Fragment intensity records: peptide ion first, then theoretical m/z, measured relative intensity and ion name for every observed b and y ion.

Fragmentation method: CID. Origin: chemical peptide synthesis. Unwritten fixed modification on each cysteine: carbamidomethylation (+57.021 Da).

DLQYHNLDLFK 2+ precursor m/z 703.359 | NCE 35
1. 1049.54  100% = y8+
2. 886.48  100% = y7+
3. 645.85  85% = y10++
4. 999.45  68% = b8+
5. 749.42  56% = y6+
6. 407.27  43% = y3+
7. 1112.54  40% = b9+
8. 1259.61  34% = b10+
9. 589.30  23% = y9++
10. 657.30  22% = b5+
11. 884.43  21% = b7+
12. 294.18  19% = y2+
13. 357.18  19% = b3+
14. 522.29  18% = y4+
15. 635.38  15% = y5+
16. 771.34  15% = b6+
17. 525.27  13% = y8++
18. 1177.60  11% = y9+
19. 520.24  10% = b4+
20. 443.74  9% = y7++
21. 229.12  8% = b2+
22. 630.31  5% = b10++
23. 556.77  4% = b9++
24. 500.23  2% = b8++
25. 442.72  1% = b7++
26. 386.17  1% = b6++
27. 329.15  1% = b5++
28. 375.21  1% = y6++
29. 318.19  1% = y5++

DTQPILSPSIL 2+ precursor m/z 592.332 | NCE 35
1. 332.22  100% = y3+
2. 939.48  71% = b9+
3. 1052.56  56% = b10+
4. 245.19  33% = y2+
5. 555.28  30% = b5+
6. 668.36  16% = b6+
7. 516.30  14% = y5+
8. 429.27  11% = y4+
9. 442.19  11% = b4+
10. 852.45  11% = b8+
11. 755.39  9% = b7+
12. 839.52  3% = y8+
13. 345.14  3% = b3+
14. 629.39  3% = y6+
15. 742.47  3% = y7+
16. 217.08  2% = b2+
17. 967.58  1% = y9+
18. 1068.63  1% = y10+

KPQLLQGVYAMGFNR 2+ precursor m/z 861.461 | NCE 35
1. 1014.48  100% = y9+
2. 1142.54  89% = y10+
3. 797.41  86% = y14++
4. 1255.63  68% = y11+
5. 1368.71  50% = y12+
6. 695.33  32% = y6+
7. 580.38  30% = b5+
8. 1496.77  27% = y13+
9. 708.44  26% = b6+
10. 493.25  22% = y4+
11. 624.29  21% = y5+
12. 1098.63  21% = b10+
13. 765.46  20% = b7+
14. 957.46  19% = y8+
15. 467.30  17% = b4+
16. 1027.59  14% = b9+
17. 717.38  14% = b13++
18. 1593.82  13% = y14+
19. 1229.67  13% = b11+
20. 571.77  10% = y10++
21. 1547.80  9% = b14+
22. 1433.76  9% = b13+
23. 628.32  9% = y11++
24. 615.34  8% = b11++
25. 436.23  7% = y3+
26. 1286.69  6% = b12+
27. 864.53  4% = b8+
28. 354.21  4% = b3+
29. 479.23  3% = y8++
30. 514.30  3% = b9++
31. 289.16  2% = y2+
32. 858.39  2% = y7+
33. 383.23  2% = b7++
34. 507.74  1% = y9++